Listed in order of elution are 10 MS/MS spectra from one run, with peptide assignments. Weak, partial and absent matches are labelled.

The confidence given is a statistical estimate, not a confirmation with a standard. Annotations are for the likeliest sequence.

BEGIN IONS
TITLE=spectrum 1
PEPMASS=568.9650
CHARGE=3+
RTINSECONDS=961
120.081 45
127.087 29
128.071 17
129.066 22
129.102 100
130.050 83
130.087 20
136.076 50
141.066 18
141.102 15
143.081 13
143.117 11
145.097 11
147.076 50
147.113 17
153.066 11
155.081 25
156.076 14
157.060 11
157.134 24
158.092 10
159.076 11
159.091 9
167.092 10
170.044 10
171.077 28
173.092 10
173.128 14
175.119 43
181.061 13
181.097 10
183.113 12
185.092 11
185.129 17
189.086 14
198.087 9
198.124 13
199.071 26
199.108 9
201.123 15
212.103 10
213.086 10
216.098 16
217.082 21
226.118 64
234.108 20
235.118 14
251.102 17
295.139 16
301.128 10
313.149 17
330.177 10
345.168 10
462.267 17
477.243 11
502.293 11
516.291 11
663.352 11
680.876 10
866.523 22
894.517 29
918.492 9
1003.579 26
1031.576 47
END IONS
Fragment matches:
- y1, 147.076
- y2, 234.108
- b2, 201.123
- b9, 894.517
- b10, 1031.576
- b10(2+), 516.291
- y1-H2O, 129.066
- y1-NH3, 130.050
- y2-H2O, 216.098
- y2-NH3, 217.082
- b2-H2O, 183.113
- b13-H2O(2+), 663.352
- a2, 173.128
- a9, 866.523
- a10, 1003.579
- int PQS-H2O, 295.139
- int PQS, 313.149
Plausible peptides:
- LSGNRGPLVHPQSQSQ [85%]
Chemical formula: C71H117N25O24
Matched intensity: 33%
Backbone bonds with an ion: 5 of 15
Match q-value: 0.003
Residues the ladder does not order: L1-S2, G3-V9, P11-Q14

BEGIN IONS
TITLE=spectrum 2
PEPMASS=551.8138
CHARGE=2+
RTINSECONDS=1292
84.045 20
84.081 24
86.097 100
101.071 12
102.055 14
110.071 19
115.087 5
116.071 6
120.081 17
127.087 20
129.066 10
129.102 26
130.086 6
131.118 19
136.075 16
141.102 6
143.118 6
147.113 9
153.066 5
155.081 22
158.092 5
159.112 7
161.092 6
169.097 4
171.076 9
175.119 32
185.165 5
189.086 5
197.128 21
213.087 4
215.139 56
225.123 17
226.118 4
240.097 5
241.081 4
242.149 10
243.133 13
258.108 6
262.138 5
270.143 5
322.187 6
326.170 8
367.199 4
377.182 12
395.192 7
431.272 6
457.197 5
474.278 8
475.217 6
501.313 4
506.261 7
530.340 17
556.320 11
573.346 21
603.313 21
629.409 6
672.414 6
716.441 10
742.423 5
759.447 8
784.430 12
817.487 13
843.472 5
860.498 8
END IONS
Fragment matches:
- y1, 175.119
- y3, 474.278
- y4, 573.346
- y5, 672.414
- y6, 759.447
- y7, 860.498
- b2, 243.133
- y1-NH3, 158.092
- y4-NH3, 556.320
- y6-NH3, 742.423
- y7-NH3, 843.472
- b2-H2O, 225.123
- b3-H2O, 326.170
- a1, 102.055
- a2, 215.139
- E-H2O immonium, 84.045
- L/I immonium, 86.097
- Q immonium, 101.071
Plausible peptides:
- ELTSVVQK[+43.0058]R [85%]
Chemical formula: C46H83N15O16
Matched intensity: 44%
Backbone bonds with an ion: 6 of 8
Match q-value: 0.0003
Residues the ladder does not order: E1-L2, Q7-K8

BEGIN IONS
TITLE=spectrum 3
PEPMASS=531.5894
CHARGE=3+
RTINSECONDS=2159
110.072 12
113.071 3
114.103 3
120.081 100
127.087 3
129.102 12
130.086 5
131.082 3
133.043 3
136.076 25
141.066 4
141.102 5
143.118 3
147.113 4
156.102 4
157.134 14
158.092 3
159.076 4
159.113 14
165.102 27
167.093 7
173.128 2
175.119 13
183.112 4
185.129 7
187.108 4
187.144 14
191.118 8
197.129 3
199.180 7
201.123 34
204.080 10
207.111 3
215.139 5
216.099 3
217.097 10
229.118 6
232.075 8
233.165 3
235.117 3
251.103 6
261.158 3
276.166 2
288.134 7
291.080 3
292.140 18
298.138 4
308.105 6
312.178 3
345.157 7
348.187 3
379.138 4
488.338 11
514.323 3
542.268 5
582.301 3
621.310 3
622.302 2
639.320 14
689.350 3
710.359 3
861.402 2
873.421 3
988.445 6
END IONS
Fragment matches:
- y1, 147.113
- y2, 261.158
- y2(2+), 131.082
- y3, 348.187
- y4, 542.268
- y5, 639.320
- y6, 710.359
- y7, 873.421
- y8, 988.445
- b2, 308.105
- y1-H2O, 129.102
- y1-NH3, 130.086
- y5-H2O, 621.310
- int C[+57.0215]AL, 345.157
- H immonium, 110.072
- F immonium, 120.081
- C(cam) immonium, 133.043
- Y immonium, 136.076
Plausible peptides:
- FC[+57.0215]ALIDYAPH[+57.0215]SNK [75%]

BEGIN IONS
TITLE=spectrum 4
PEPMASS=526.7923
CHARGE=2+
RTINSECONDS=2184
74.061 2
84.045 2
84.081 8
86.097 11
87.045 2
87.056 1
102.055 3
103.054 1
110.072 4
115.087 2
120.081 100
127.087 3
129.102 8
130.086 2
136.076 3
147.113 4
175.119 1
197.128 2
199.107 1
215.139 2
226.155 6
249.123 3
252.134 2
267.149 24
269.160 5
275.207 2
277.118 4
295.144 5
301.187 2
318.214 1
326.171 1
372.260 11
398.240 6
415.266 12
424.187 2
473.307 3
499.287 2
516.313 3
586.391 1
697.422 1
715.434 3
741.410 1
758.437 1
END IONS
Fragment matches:
- y1, 147.113
- y2, 318.214
- y3, 415.266
- y4, 516.313
- y6, 758.437
- b2, 295.144
- b3, 424.187
- y1-H2O, 129.102
- y1-NH3, 130.086
- y2-NH3, 301.187
- y3-NH3, 398.240
- y4-NH3, 499.287
- y6-NH3, 741.410
- a2, 267.149
- int IT-H2O, 197.128
- int TP, 199.107
- int IT, 215.139
- int FE-CO, 249.123
- int PK[+43.0058], 269.160
- int FE, 277.118
- T immonium, 74.061
- E-H2O immonium, 84.045
- K-NH3 immonium, 84.081
- L/I immonium, 86.097
- E immonium, 102.055
- F immonium, 120.081
Plausible peptides:
- FFEITPK[+43.0058]K [90%]
Chemical formula: C51H77N11O13
Matched intensity: 82%
Backbone bonds with an ion: 6 of 7
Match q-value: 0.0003
Residues the ladder does not order: none

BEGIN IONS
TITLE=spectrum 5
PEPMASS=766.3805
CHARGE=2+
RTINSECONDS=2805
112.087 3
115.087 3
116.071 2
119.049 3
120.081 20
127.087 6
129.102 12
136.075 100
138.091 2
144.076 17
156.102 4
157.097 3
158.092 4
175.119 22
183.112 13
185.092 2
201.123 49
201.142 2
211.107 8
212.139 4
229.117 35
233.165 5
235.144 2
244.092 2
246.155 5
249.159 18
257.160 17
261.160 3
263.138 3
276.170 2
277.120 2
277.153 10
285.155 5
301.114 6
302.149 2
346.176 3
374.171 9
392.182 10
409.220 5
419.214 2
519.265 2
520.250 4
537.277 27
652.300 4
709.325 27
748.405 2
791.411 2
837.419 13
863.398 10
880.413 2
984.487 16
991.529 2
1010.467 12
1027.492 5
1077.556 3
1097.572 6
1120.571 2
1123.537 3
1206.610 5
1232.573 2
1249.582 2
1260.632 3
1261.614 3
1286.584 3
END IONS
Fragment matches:
- y1, 175.119
- y2, 246.155
- y3, 409.220
- y4, 537.277
- y5, 652.300
- y6, 709.325
- y7, 880.413
- y8, 1027.492
- b2, 229.117
- b3, 392.182
- b9, 1123.537
- y1-NH3, 158.092
- y4-H2O, 519.265
- y4-NH3, 520.250
- y7-NH3, 863.398
- y8-NH3, 1010.467
- b2-H2O, 211.107
- b3-H2O, 374.171
- a2, 201.123
- int LF-CO, 233.165
- int VY-CO, 235.144
- int DQ, 244.092
- int YL-CO, 249.159
- int LF, 261.160
- int VY, 263.138
- int YL, 277.153
- int GDQ, 301.114
- R-NH3 immonium, 112.087
- F immonium, 120.081
- Y immonium, 136.075
Plausible peptides:
- EVYLFK[+43.0058]GDQYAR [35%]

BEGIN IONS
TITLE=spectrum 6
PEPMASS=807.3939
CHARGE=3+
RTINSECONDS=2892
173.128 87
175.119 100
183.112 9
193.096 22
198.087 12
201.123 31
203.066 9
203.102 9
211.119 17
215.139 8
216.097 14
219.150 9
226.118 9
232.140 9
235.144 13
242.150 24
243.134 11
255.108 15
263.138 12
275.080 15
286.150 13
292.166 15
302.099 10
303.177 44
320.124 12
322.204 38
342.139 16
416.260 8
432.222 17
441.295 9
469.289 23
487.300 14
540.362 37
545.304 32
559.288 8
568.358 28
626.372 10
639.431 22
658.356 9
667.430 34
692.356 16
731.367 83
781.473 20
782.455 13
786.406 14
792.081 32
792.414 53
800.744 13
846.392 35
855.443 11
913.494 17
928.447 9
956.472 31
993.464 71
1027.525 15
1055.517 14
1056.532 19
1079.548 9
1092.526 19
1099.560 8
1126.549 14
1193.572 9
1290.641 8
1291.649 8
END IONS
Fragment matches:
- y1, 175.119
- y2, 232.140
- y3, 303.177
- y4, 432.222
- y5, 545.304
- y7, 731.367
- y8, 846.392
- y9, 993.464
- y10, 1092.526
- y11, 1193.572
- b4, 469.289
- b4(2+), 235.144
- b5, 568.358
- b6, 667.430
- b7, 781.473
- b9, 1056.532
- y3-NH3, 286.150
- b2-NH3, 211.119
- a4, 441.295
- a5, 540.362
- a6, 639.431
- int TV-CO, 173.128
- int TV-H2O, 183.112
- int NT-H2O, 198.087
- int TV, 201.123
- int EL-CO, 215.139
- int NT, 216.097
- int LQ, 242.150
- int EL, 243.134
- int NC[+57.0215], 275.080
- int DGE, 302.099
- int FDG, 320.124
Plausible peptides:
- ARLQVVNC[+57.0215]N[+0.9840]GNTVFDGELEAGR [80%]
- ARLQVVN[+0.9840]C[+57.0215]NGNTVFDGELEAGR [20%]
These differ only in where the modification sits.

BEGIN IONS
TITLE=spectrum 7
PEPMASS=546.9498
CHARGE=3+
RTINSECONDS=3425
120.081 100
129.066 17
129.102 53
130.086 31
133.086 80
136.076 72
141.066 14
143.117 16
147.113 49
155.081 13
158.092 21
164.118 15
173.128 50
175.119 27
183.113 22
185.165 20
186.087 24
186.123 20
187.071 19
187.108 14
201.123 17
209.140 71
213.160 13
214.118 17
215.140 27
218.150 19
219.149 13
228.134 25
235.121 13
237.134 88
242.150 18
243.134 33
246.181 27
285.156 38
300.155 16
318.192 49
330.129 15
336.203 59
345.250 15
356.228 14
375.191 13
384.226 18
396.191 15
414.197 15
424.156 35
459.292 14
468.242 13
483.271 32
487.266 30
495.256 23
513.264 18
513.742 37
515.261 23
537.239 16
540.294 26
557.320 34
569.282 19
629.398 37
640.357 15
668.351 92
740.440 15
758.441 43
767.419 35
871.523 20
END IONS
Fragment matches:
- y1, 147.113
- y2, 218.150
- b4, 424.156
- b5, 537.239
- y1-H2O, 129.102
- y1-NH3, 130.086
- y2-NH3, 201.123
Plausible peptides:
- HN[+0.9840]GNISLDDVIEIAK [50%]

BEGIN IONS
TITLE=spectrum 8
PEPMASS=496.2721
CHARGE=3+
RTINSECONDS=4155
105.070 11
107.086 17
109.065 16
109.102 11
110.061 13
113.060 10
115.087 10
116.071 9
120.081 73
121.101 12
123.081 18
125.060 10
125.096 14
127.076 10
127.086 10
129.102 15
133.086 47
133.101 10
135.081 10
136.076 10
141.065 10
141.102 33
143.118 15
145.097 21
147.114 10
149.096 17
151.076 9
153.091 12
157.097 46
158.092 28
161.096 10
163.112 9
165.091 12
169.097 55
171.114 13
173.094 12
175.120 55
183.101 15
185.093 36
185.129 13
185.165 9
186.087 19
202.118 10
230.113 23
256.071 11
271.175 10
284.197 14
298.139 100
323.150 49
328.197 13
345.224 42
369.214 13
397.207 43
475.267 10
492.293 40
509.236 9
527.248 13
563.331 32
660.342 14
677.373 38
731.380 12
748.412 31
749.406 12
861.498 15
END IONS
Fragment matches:
- y1, 175.120
- y3, 345.224
- y4, 492.293
- y5, 563.331
- y6, 677.373
- y7, 748.412
- y8, 861.498
- b2, 230.113
- b5, 527.248
- y1-NH3, 158.092
- y2-NH3, 271.175
- y3-NH3, 328.197
- y4-NH3, 475.267
- y6-NH3, 660.342
- y7-NH3, 731.380
- b5-H2O, 509.236
- a2, 202.118
- int VLA, 284.197
- int PAE, 298.139
- int PAEV, 397.207
- F immonium, 120.081
Plausible peptides:
- [+57.0215]-ATPAEVLANAFGLR [55%]
- ATPAE[+57.0215]VLANAFGLR [10%]
These differ only in where the modification sits.

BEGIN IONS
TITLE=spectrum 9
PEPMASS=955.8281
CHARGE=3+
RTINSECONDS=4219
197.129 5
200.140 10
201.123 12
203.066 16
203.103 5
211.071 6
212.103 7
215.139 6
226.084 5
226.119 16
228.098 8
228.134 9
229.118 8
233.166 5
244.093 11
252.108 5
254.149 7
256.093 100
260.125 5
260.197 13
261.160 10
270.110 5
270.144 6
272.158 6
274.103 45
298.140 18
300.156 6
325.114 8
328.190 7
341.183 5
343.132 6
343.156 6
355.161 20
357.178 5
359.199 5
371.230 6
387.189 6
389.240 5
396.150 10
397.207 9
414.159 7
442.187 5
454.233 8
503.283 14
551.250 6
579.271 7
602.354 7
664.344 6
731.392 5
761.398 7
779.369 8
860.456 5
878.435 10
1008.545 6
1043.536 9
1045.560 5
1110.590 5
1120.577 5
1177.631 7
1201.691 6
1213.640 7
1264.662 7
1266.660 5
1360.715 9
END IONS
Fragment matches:
- y2, 260.197
- y3, 389.240
- y4, 503.283
- y5, 602.354
- y6, 731.392
- y9, 1043.536
- y11, 1213.640
- y12, 1360.715
- y20(2+), 1110.590
- b2, 203.066
- b3, 274.103
- b4, 387.189
- y3-H2O, 371.230
- b3-H2O, 256.093
- int IS, 201.123
- int NE-H2O, 226.084
- int PQ, 226.119
- int EV, 229.118
- int NE, 244.093
- int GH[+57.0215], 252.108
- int SAI-H2O, 254.149
- int SAT, 260.125
- int ATP, 270.144
- int SAI, 272.158
- int PAE, 298.140
- int AEV, 300.156
- int ATPA, 341.183
- int PQE, 355.161
- int QEV, 357.178
- int PAEV, 397.207
- int PQEV, 454.233
Plausible peptides:
- DSAISATPAEVLGH[+57.0215]VFGLSPQEVNELK [25%]
- DSAISATPAE[+57.0215]VLGHVFGLSPQEVNELK [10%]
These differ only in where the modification sits.

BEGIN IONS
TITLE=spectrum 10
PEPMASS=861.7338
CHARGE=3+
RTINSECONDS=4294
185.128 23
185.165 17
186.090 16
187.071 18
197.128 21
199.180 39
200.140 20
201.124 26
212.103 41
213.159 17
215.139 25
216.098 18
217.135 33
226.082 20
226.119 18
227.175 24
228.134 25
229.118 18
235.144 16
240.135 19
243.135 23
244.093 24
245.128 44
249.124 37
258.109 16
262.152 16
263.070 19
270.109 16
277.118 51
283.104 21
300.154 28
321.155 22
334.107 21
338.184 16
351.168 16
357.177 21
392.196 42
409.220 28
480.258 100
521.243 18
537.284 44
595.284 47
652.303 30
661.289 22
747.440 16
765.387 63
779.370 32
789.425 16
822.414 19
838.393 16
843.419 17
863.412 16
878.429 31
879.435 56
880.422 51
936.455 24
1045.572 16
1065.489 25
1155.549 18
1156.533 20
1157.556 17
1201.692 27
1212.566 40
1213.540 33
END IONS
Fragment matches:
- y2, 338.184
- y3, 409.220
- y4, 480.258
- y5, 595.284
- y7, 765.387
- y8, 879.435
- y9, 1065.489
- y10, 1212.566
- b2, 185.128
- b3, 300.154
- b7, 838.393
- y2-NH3, 321.155
- y3-NH3, 392.196
- int DAA, 258.109
- int ADM[+15.9949], 334.107
- int GIDA, 357.177
- int PFFE, 521.243
Plausible peptides:
- IADM[+15.9949]FPFFEGTVFE[+57.0215]NGIDAAYR [60%]
- IADM[+15.9949]FPFFEGTVFENGID[+57.0215]AAYR [10%]
These differ only in where the modification sits.

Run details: Enzymatic digestion was performed using trypsin. The spectra were recorded with HCD fragmentation.